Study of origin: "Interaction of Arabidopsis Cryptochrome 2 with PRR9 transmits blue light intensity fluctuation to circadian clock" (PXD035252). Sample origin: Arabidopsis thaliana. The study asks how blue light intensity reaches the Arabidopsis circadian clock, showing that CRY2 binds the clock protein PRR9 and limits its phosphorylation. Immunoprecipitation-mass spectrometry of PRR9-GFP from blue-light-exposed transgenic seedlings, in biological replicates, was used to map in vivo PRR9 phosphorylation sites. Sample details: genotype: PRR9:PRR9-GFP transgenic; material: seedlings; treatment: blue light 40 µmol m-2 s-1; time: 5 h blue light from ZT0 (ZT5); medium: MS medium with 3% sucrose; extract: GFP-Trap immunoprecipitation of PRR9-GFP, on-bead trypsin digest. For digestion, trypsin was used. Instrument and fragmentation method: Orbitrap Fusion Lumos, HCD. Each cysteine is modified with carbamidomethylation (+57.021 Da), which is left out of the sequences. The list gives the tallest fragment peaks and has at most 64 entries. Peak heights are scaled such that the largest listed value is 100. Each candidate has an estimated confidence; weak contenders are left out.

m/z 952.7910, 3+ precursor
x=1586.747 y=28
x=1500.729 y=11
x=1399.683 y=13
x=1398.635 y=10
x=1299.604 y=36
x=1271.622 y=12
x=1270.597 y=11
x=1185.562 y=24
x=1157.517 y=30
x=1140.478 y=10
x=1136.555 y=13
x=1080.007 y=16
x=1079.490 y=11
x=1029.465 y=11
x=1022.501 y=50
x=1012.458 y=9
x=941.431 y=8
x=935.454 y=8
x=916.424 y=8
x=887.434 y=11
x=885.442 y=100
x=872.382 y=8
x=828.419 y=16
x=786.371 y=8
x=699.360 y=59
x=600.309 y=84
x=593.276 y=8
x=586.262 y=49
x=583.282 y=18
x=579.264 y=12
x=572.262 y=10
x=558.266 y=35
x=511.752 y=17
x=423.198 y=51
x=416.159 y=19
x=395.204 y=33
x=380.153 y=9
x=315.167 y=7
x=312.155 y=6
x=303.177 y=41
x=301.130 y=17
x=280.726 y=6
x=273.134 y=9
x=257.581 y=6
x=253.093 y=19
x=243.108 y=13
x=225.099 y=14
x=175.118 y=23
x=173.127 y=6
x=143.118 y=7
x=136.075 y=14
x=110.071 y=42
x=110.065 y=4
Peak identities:
y1 175.118
y2 303.177
y5 600.309
y7 828.419
y8 885.442
y9 1022.501
y9++ 511.752
y10 1185.562
y10++ 593.276
y11 1299.604
y14 1586.747
b4 423.198
b5 586.262
b7 786.371
b9 1029.465
b10 1157.517
b10++ 579.264
b11 1270.597
b19++ 1079.490
y5-NH3 583.282
b10-NH3 1140.478
a2 143.118
a4 395.204
a5 558.266
int. DH-CO 225.099
int. NQ 243.108
int. DH 253.093
int. HY-CO 273.134
int. HY 301.130
int. TVN 315.167
int. DHY 416.159
imm. H 110.071
imm. Y 136.075
Proposed sequence: AVDHYLSENQISTVNYHGEVPAEQR
Confidence in the match: 0.99
Alternative assignments: none
Mods: none | Chemical formula: C123H186N36O43 | Calculated mass: 2855.3474 Da | Error: +1.3 ppm | Matched intensity: 79% | Backbone bonds with an ion: 15 of 24 | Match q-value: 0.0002 | Protein match: DEAD-box ATP-dependent RNA helicase 39 (RH39, Q56X76) | Location: 385-409 | Organism: Arabidopsis thaliana | Observed mass: 2855.351 Da